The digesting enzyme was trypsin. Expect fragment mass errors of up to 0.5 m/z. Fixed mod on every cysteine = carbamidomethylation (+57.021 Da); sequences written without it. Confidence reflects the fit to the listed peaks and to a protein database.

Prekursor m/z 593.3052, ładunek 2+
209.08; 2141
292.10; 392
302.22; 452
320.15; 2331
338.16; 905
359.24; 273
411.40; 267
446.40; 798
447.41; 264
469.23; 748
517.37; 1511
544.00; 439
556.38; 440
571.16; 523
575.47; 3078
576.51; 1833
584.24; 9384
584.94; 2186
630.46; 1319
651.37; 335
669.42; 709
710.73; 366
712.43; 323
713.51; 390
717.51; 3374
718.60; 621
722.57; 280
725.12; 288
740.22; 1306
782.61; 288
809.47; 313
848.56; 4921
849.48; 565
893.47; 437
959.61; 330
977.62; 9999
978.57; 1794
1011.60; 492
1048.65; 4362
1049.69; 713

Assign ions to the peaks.
359.24 [y(3)+ +LAR]; 446.40 [y(4)+ +S]; 517.37 [y(5)+ +A]; 630.46 [y(6)+ +L]; 717.51 [y(7)+ +S]; 848.56 [y(8)+ +M]; 977.62 [y(9)+ +E]; 1048.65 [y(10)+ +A]; 209.08 [b(2)+ +HA]; 338.16 [b(3)+ +E]; 469.23 [b(4)+ +M]; 556.38 [b(5)+ +S]; 669.42 [b(6)+ +L]; 1011.60 [b(10)+]; 959.61 [y(9)-H2O+]; 320.15 [b(3)-H2O+]; 651.37 [b(6)-H2O+]; 809.47 [b(8)-H2O+]; 712.43 [a(7)+]; 584.24 [prec-H2O++]; 447.41 [y(4)+ iso1]; 718.60 [y(7)+ iso1]; 849.48 [y(8)+ iso1]; 978.57 [y(9)+ iso1]; 1049.69 [y(10)+ iso1]

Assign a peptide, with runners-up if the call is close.
HAEMSLASLAR
Estimated probability: 99%

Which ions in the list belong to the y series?
y3, y4, y5, y6, y7, y8, y9 and y10.

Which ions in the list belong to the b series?
b2, b3, b4, b5, b6 and b10.